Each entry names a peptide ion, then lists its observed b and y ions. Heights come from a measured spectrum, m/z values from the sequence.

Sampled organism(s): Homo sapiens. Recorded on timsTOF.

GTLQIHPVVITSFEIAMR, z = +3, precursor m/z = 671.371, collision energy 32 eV
306.159 = 68 "y2"
490.281 = 96 "y4"
619.323 = 91 "y5"
650.362 = 83 "b6"
697.396 = 100 "b13^2"
766.392 = 10 "y6"
853.424 = 80 "y7"
954.471 = 25 "y8"
1058.636 = 28 "b10"

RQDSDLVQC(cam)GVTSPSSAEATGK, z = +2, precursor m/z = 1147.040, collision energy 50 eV
285.167 = 100 "b2"
376.219 = 74 "y4"
602.253 = 40 "b5"
847.416 = 31 "y9"
942.464 = 40 "b8"
1102.495 = 36 "b9"

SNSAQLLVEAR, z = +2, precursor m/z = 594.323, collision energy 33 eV
246.156 = 33 "y2"
289.114 = 40 "b3"
360.151 = 32 "b4"
375.199 = 24 "y3"
474.267 = 59 "y4"
488.210 = 25 "b5"
587.351 = 70 "y5"
601.294 = 27 "b6"
700.435 = 93 "y6"
828.494 = 100 "y7"
899.531 = 30 "y8"
986.563 = 34 "y9"

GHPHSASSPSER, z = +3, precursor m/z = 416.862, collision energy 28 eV
244.627 = 100 "y4^2"
292.140 = 11 "b3"
304.162 = 60 "y2"
391.194 = 95 "y3"
429.199 = 93 "b4"
488.246 = 94 "y4"
516.231 = 94 "b5"
575.278 = 93 "y5"
587.268 = 52 "b6"
662.310 = 78 "y6"
733.348 = 84 "y7"
820.380 = 78 "y8"

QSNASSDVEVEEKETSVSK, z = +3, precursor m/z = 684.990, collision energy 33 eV
234.145 = 26 "y2"
420.245 = 47 "y4"
521.293 = 25 "y5"
568.296 = 63 "y10^2"
575.242 = 63 "b6"
632.817 = 65 "y11^2"
650.336 = 29 "y6"
682.351 = 57 "y12^2"
690.269 = 28 "b7"
739.865 = 48 "y13^2"
778.430 = 44 "y7"
783.381 = 94 "y14^2"
826.897 = 54 "y15^2"
862.415 = 70 "y16^2"
907.473 = 44 "y8"
919.437 = 100 "y17^2"
953.929 = 32 "b18^2"
962.953 = 15 "y18^2"
1017.448 = 14 "b10"
1036.516 = 50 "y9"
1135.584 = 46 "y10"
1363.695 = 16 "y12"

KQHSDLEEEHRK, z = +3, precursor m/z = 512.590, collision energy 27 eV
440.273 = 31 "y3"
470.746 = 43 "y7^2"
571.775 = 81 "y9^2"
640.305 = 100 "y10^2"
695.329 = 37 "b11^2"
698.358 = 48 "y5"
704.334 = 61 "y11^2"
709.363 = 9 "b6"
827.401 = 32 "y6"
838.405 = 32 "b7"
940.485 = 35 "y7"

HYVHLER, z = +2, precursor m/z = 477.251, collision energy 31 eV
400.198 = 71 "b3"
554.305 = 78 "y4"
653.373 = 87 "y5"
779.383 = 100 "b6"
816.436 = 54 "y6"

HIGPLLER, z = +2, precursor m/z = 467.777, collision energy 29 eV
251.150 = 39 "b2"
308.172 = 15 "b3"
405.224 = 4 "b4"
417.246 = 16 "y3"
518.309 = 18 "b5"
627.382 = 11 "y5"
631.393 = 5 "b6"
684.404 = 100 "y6"
797.488 = 43 "y7"

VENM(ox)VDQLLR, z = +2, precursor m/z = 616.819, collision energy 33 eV
288.203 = 33 "y2"
343.161 = 100 "b3"
401.287 = 86 "y3"
490.197 = 57 "b4"
529.346 = 40 "y4"
644.373 = 37 "y5"
743.441 = 26 "y6"
890.476 = 41 "y7"
1004.519 = 21 "y8"
1058.519 = 16 "b9"
1133.562 = 22 "y9"

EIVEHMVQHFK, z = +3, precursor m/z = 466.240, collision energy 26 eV
294.181 = 80 "y2"
431.240 = 45 "y3"
463.737 = 100 "y7^2"
528.258 = 51 "y8^2"
559.299 = 42 "y4"
577.792 = 86 "y9^2"
634.334 = 37 "y10^2"
658.367 = 69 "y5"
789.408 = 30 "y6"
838.413 = 30 "b7"
926.466 = 25 "y7"
1055.509 = 64 "y8"

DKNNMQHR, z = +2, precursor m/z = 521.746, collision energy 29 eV
312.178 = 17 "y2"
358.172 = 16 "b3"
440.236 = 25 "y3"
472.215 = 17 "b4"
571.277 = 39 "y4"
685.320 = 100 "y5"
731.314 = 21 "b6"
799.363 = 43 "y6"
868.373 = 16 "b7"
927.458 = 23 "y7"

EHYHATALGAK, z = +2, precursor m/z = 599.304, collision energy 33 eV
267.109 = 83 "b2"
388.255 = 43 "y4"
430.172 = 49 "b3"
560.340 = 100 "y6"
631.377 = 74 "y7"
739.316 = 39 "b6"
768.436 = 64 "y8"
810.353 = 45 "b7"
923.437 = 39 "b8"
931.500 = 69 "y9"
980.458 = 23 "b9"

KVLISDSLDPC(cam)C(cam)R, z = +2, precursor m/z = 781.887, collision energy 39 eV
228.171 = 10 "b2"
335.150 = 8 "y2"
341.255 = 14 "b3"
454.339 = 24 "b4"
495.180 = 11 "y3"
541.371 = 22 "b5"
592.233 = 100 "y4"
656.398 = 10 "b6"
707.260 = 10 "y5"
743.430 = 12 "b7"
820.344 = 8 "y6"
856.514 = 7 "b8"
907.376 = 11 "y7"
971.541 = 16 "b9"
1022.403 = 8 "y8"
1109.435 = 20 "y9"
1222.519 = 20 "y10"
1335.603 = 1 "y11"
1434.672 = 4 "y12"

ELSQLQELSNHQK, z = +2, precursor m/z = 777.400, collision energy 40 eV
571.309 = 52 "b5"
613.305 = 41 "y5"
726.389 = 43 "y6"
828.410 = 75 "b7"
855.432 = 49 "y7"
983.490 = 100 "y8"
1096.575 = 44 "y9"
1224.633 = 48 "y10"